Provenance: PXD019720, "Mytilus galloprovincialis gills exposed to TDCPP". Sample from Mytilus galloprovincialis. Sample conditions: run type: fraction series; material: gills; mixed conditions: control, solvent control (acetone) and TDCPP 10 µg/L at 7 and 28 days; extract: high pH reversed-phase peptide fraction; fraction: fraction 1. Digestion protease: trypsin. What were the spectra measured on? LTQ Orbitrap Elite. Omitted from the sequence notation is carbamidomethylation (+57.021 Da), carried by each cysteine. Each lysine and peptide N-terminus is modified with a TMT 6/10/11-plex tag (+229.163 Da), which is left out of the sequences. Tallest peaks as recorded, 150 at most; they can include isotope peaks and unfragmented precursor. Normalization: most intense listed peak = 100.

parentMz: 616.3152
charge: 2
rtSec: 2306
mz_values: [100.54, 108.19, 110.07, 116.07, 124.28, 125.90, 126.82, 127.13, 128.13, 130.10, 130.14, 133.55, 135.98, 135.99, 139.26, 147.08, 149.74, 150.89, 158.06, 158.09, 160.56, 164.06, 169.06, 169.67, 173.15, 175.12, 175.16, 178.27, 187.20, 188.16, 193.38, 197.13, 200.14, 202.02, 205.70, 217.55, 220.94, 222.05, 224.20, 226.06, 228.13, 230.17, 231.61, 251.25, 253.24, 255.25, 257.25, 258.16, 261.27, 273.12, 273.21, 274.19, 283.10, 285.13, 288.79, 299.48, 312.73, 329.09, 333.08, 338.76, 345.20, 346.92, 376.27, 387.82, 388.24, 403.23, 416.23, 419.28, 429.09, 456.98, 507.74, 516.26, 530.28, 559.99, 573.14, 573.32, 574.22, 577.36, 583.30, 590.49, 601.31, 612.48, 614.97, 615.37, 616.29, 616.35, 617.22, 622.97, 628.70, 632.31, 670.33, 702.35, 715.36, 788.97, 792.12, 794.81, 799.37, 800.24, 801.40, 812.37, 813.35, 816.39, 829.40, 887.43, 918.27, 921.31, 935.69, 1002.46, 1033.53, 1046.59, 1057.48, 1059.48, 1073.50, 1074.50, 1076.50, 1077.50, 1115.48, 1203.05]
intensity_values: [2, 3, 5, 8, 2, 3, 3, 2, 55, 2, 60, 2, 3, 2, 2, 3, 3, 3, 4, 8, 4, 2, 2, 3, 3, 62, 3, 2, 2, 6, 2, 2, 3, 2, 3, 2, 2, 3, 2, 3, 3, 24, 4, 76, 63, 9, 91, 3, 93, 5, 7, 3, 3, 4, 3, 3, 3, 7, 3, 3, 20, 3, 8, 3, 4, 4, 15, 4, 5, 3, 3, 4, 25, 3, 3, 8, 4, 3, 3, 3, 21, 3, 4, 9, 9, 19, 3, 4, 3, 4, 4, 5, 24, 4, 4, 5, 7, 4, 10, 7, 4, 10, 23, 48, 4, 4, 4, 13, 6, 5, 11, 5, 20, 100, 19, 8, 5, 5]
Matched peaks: 175.12 is y1, 403.23 is y3, 702.35 is y6, 816.39 is y7, 887.43 is y8, 345.20 is b1, 416.23 is b2, 530.28 is b3, 601.31 is b4, 715.36 is b5, 829.40 is b6, 158.09 is y1-NH3, 273.12 is y2-NH3, 799.37 is y7-NH3, 583.30 is b4-H2O, 812.37 is b6-NH3, 388.24 is a2, 573.32 is a4, 801.40 is a6, 230.17 is intact tag, 127.13 is tag reporter, 128.13 is tag reporter, 130.14 is tag reporter
Match: DANANNIDR
Match probability: 99%
Precursor mass error: +0.2 ppm | Intensity explained: 35% | Cleavages seen: 7 of 8 | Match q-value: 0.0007 | Protein: Uncharacterized protein (MGAL_10B043782, A0A8B6HF41) | Measured neutral mass: 1230.616 Da